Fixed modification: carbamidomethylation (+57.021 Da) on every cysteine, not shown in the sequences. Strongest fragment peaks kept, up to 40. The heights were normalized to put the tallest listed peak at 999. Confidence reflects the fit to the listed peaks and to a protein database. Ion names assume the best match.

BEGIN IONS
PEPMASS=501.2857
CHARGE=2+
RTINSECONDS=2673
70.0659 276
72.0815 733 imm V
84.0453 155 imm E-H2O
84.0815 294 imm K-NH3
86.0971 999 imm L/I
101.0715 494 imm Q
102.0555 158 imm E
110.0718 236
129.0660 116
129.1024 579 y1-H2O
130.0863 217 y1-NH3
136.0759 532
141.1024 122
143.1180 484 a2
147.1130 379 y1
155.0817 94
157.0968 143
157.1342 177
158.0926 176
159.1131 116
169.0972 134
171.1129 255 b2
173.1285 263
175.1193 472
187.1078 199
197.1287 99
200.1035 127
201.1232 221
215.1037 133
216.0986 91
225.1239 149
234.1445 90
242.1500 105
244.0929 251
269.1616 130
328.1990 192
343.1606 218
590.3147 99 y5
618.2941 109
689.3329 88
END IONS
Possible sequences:
- AVLQVETNK 90%
Modifications: none; Calculated mass: 1000.5553 Da; Bond coverage: 3 of 8; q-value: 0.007; Precursor neutral mass: 1000.557 Da

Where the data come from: The study's record names Caenorhabditis elegans and Homo sapiens. Proteins were proteolysed with trypsin. Instrument used: Q Exactive HF. Fragmentation used: HCD.